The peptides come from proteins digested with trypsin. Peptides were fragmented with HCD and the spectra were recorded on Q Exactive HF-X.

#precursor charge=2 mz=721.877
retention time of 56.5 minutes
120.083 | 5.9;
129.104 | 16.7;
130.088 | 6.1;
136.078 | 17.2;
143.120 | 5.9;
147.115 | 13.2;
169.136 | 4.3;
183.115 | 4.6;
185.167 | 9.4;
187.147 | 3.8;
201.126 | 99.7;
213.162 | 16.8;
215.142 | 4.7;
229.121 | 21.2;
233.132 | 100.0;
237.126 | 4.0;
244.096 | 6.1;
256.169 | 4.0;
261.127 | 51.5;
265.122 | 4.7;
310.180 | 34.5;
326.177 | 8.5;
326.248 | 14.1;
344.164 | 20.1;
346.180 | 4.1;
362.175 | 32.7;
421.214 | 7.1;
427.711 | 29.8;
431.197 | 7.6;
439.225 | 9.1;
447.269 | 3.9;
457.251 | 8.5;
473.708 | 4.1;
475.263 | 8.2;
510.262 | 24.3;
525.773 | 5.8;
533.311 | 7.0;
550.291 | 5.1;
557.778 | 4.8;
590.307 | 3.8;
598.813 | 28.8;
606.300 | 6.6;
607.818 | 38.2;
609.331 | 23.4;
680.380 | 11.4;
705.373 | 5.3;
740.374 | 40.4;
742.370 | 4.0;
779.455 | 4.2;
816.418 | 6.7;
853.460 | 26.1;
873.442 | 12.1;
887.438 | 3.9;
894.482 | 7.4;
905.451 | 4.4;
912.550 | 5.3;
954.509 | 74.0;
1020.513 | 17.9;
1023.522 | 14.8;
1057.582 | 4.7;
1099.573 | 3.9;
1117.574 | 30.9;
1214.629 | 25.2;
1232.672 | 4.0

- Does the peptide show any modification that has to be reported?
  Negative.

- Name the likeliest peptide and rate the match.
  1. DLPYTIMVAEYK [99%]

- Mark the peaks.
  129.104 (y1-H2O), 130.088 (y1-NH3), 136.078 (Imm-Y), 147.115 (y1), 187.147 (TI-CO internal), 201.126 (a2), 215.142 (TI internal), 229.121 (b2), 233.132 (PY-CO internal), 237.126 (YT-CO internal), 261.127 (PY internal), 265.122 (YT internal), 310.180 (y2), 326.177 (b3), 362.175 (y6-NH3(2+)), 421.214 (y3-H2O), 439.225 (y3), 475.263 (LPYT internal), 510.262 (y4), 550.291 (y9-H2O(2+)), 598.813 (y10-H2O(2+)), 606.300 (PYTIM internal), 607.818 (y10(2+)), 609.331 (y5), 705.373 (PYTIMV internal), 740.374 (y6), 853.460 (y7), 954.509 (y8), 1099.573 (y9-H2O), 1117.574 (y9), 1214.629 (y10)

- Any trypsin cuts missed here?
  It has none.

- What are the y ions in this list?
  y1, y2, y3, y4, y5, y6, y7, y8, y9 and y10.

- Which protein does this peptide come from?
  Cellulose synthase (CKN69_04575, A0A7Z8CZB3, Carnobacterium divergens), residues 238 to 249.

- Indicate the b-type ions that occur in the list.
  b2 and b3.